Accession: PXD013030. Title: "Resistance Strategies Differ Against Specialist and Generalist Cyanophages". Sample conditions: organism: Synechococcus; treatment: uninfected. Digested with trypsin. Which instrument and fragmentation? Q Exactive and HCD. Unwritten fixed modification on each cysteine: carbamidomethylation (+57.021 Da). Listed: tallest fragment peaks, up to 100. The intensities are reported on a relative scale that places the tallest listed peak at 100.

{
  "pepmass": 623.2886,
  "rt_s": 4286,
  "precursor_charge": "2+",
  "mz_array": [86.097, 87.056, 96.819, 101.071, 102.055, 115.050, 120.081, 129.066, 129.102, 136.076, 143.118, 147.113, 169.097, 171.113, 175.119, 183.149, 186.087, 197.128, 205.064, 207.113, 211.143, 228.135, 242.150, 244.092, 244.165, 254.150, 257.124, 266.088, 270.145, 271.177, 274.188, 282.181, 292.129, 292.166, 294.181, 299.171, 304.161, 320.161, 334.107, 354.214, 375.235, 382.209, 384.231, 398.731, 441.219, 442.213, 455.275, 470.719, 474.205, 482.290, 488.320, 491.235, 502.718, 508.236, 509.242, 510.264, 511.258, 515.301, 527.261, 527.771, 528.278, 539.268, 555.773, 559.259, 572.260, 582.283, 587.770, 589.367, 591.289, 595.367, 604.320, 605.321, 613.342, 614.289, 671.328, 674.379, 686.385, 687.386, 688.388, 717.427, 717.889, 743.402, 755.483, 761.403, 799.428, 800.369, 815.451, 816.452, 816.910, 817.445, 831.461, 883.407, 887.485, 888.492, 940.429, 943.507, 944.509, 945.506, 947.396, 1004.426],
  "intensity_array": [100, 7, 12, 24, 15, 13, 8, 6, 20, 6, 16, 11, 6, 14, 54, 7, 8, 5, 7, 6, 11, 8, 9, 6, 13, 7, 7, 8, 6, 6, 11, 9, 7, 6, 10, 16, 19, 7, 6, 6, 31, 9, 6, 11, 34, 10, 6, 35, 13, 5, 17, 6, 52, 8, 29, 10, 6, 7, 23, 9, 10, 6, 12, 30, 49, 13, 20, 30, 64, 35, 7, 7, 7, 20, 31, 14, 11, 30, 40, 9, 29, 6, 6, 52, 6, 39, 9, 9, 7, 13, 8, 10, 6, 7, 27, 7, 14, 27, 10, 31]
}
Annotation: L/I immonium (86.10) | a2 (101.07) | E immonium (102.06) | b2 (129.07) | y1 (175.12) | int. GLG (228.14) | b3 (242.15) | a4 (271.18) | b4 (299.17) | y2 (304.16) | int. GM[Oxidation]E (334.11) | b5-CH4SO (382.21) | y3 (441.22) | y8-CH4SO^2 (470.72) | y7^2 (474.21) | y8^2 (502.72) | y9-CH4SO^2 (527.26) | y10-CH4SO^2 (555.77) | y9^2 (559.26) | y4 (572.26) | y10^2 (587.77) | prec-CH4SO^2 (591.29) | prec-H2O^2 (614.29) | y5 (671.33) | y6 (800.37) | y7-CH4SO (883.41) | y8-CH4SO (940.43) | y8 (1004.43)
Putative IDs:
1) AGLGM[Oxidation]EVMHER: confident, 99%
Mods: oxidation on M5
Calculated mass: 1244.5642 Da
Backbone bonds with an ion: 10 of 10
Order not shown by the fragments: none